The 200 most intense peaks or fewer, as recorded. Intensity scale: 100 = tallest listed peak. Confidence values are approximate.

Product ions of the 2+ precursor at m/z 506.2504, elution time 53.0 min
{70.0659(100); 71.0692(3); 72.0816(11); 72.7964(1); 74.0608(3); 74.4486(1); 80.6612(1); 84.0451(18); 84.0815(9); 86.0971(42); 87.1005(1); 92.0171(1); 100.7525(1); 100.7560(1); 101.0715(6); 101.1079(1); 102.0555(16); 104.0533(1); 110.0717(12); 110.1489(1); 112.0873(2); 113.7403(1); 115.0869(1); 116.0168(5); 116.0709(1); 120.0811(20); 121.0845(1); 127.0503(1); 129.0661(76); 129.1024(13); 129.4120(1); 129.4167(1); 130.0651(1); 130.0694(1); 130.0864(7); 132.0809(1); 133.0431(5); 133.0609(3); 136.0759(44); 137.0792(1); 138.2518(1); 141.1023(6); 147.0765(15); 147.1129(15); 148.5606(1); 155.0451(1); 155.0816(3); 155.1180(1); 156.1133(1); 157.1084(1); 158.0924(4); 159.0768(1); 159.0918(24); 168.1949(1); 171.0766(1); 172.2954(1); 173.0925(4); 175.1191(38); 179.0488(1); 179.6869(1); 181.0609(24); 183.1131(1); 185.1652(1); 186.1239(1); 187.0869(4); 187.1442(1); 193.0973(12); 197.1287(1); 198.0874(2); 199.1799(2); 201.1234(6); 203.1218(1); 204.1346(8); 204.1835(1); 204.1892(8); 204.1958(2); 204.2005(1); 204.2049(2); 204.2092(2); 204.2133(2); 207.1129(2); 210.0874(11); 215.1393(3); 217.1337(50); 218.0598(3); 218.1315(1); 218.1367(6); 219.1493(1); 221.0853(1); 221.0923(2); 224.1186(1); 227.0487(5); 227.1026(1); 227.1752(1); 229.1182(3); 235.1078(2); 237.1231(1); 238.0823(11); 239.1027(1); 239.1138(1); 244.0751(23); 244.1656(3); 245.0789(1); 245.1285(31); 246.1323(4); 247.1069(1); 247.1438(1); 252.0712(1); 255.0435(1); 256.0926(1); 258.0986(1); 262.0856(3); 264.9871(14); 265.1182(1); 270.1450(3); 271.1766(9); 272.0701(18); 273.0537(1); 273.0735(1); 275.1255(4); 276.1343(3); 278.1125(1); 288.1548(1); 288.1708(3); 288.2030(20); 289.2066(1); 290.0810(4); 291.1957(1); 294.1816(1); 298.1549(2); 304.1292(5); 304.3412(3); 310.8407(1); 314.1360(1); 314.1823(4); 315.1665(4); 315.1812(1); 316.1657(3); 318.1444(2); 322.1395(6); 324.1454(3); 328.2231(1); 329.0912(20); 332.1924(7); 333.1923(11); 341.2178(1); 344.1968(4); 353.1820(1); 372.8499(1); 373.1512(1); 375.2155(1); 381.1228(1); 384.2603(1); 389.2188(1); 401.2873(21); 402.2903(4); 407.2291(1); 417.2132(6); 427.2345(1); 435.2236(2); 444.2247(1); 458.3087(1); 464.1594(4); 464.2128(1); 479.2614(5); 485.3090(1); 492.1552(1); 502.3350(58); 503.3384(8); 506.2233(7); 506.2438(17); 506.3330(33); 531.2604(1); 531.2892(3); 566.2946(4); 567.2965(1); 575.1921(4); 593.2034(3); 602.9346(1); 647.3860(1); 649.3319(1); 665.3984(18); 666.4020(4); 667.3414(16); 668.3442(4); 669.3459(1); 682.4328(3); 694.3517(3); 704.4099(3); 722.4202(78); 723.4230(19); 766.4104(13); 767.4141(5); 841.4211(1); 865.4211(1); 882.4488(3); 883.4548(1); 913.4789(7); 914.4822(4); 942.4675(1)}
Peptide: EC(+57.02)GYTLLR (confidence 99%)
Formula: C43H70N12O14S
Theoretical neutral mass: 1010.4855 Da
Precursor error: +0.7 ppm
Explained intensity: 37%
Cleavages seen: 7 of 7
Measured neutral mass: 1010.486 Da
Stretches of unproven order: none
Peak annotations:
- y1, 175.12
- y2, 288.20
- y3, 401.29
- y4, 502.34
- y5, 665.40
- y6, 722.42
- y7, 882.45
- b2, 290.08
- y1-H2O, 157.11
- y1-NH3, 158.09
- y2-NH3, 271.18
- y3-NH3, 384.26
- y4-NH3, 485.31
- y5-H2O, 647.39
- y6-H2O, 704.41
- y7-NH3, 865.42
- b2-H2O, 272.07
- b3-H2O, 329.09
- b4-H2O, 492.16
- b5-H2O, 593.20
- a1, 102.06
- a2, 262.09
- internal-GYT-H2O, 304.13
- internal-GYT, 322.14
- internal-TLL, 328.22
- internal-C(+57.02)GY, 381.12
- internal-GYTL, 435.22
- T immonium, 74.06
- E-H2O immonium, 84.05
- L/I immonium, 86.10
- R-NH3 immonium, 112.09
- C(cam) immonium, 133.04
- Y immonium, 136.08
- L/I immonium 13C, 87.10
- Y immonium 13C, 137.08
- b2-H2O 13C, 273.07
- y2 13C, 289.21
- y3 13C, 402.29
- y4 13C, 503.34
- y5 13C, 666.40
- y6 13C, 723.42
- y7 13C, 883.45

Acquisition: The digestion used trypsin. Analysis was carried out on Q Exactive.